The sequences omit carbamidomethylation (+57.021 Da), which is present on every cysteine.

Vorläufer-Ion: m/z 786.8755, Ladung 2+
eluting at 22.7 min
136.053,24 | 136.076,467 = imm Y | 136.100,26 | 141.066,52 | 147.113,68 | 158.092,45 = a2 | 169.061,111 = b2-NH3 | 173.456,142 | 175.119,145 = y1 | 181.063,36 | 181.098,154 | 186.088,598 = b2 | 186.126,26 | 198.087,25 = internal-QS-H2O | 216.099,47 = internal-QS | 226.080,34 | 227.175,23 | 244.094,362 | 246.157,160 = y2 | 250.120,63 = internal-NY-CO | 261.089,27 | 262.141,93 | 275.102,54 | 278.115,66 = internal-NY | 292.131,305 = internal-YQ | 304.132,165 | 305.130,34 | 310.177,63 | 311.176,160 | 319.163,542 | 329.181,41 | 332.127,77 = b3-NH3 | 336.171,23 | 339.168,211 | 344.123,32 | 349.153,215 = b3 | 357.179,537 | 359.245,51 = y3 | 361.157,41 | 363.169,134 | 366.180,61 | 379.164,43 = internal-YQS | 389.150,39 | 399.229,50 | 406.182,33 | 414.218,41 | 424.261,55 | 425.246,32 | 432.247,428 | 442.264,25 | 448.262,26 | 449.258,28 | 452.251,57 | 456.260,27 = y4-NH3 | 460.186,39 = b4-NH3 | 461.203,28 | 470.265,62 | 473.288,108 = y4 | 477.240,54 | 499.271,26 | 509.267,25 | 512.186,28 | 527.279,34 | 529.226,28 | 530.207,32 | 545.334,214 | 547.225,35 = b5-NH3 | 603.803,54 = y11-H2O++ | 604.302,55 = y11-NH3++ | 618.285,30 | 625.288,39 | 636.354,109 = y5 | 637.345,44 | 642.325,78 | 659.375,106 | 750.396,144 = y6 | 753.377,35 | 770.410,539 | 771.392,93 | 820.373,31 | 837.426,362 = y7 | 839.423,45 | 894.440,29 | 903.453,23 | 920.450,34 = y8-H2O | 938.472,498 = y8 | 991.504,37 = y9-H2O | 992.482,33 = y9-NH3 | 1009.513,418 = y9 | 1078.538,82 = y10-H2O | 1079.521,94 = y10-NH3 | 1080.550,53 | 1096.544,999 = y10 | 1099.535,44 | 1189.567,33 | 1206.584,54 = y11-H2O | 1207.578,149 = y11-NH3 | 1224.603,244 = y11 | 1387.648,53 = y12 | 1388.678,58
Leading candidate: ANYQSATSNYNIAR
Confidence: 99%
Calculated mass: 1571.7328 Da | Precursor mass error: +2.3 ppm | Bonds covered: 12 of 13 | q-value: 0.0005 | Protein: Efflux transporter, RND family, MFP subunit (HMPREF0397_1743, D5REV8) | Organism: Fusobacterium nucleatum | Neutral mass: 1571.736 Da | Stretches of unproven order: A1-N2

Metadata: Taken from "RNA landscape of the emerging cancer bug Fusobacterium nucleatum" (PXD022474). Species of origin: Fusobacterium nucleatum subsp. nucleatum ATCC 23726. The sample: strain: ATCC 23726. Proteins were proteolysed with trypsin. Acquired on Orbitrap Fusion with HCD.